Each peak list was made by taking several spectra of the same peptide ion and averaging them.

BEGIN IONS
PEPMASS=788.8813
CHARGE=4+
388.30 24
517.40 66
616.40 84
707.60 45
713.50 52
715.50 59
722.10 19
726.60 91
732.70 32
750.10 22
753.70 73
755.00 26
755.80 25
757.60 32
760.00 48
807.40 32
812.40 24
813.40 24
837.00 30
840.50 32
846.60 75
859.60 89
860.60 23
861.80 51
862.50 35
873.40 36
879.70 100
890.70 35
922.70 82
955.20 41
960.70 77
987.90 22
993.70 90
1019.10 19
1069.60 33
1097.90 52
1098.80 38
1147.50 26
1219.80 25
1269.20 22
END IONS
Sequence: GGHAEFQPGDHVEVYVGEQTGVSGVVENVR (confident, 99%)
Bond coverage: 13 of 29; Protein: Transcription elongation factor spt5 (spt5, O13936); Residues: 467-496; Taxon: Schizosaccharomyces pombe
Fragment assignments: 388.30 (y3); 517.40 (y4); 616.40 (y5); 713.50 (b20^3); 715.50 (y6); 722.10 (b14-18^2); 732.70 (b21^3); 812.40 (b15^2); 859.60 (y8); 860.60 (y8 isotope); 861.80 (b16^2); 879.70 (b26^3); 890.70 (b17^2); 922.70 (b27^3); 955.20 (b18^2); 987.90 (b29-18^3 or b29-17^3); 993.70 (b29^3); 1019.10 (b19^2); 1069.60 (b20^2); 1097.90 (b21^2); 1147.50 (b22^2); 1219.80 (b24^2)

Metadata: Sample organism: Schizosaccharomyces pombe. Fragmentation was carried out by CID. Low-resolution MS/MS; allow 0.5 m/z on fragment masses.